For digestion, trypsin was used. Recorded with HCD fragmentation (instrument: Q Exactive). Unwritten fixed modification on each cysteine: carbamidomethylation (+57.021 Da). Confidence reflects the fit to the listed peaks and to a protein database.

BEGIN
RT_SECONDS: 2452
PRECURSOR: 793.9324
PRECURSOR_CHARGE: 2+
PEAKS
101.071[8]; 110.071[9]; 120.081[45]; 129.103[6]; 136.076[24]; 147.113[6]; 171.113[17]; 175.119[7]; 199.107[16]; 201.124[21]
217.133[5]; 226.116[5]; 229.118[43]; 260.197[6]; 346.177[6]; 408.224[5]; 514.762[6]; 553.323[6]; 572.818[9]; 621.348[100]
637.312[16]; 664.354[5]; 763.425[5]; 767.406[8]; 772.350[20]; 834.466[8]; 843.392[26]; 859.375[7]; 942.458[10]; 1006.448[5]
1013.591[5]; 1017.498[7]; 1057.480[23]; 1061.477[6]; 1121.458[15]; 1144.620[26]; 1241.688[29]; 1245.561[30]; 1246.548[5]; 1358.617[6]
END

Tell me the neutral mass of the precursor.
1585.850 Da, found by subtracting 1.00728 from the m/z and multiplying the difference by 2.

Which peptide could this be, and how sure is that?
TPFPPNVAVQFEIK
Probability correct: 99%

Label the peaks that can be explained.
101.071 = imm. Q | 120.081 = imm. F | 129.103 = y1-H2O | 147.113 = y1 | 171.113 = a2 | 199.107 = b2 | 260.197 = y2 | 346.177 = b3 | 408.224 = int. PPNV | 572.818 = y10++ | 621.348 = y11++ | 664.354 = y5 | 763.425 = y6 | 834.466 = y7 | 1144.620 = y10 | 1241.688 = y11

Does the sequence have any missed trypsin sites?
No missed sites.

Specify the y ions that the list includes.
y1, y2, y5, y6, y7, y10 and y11.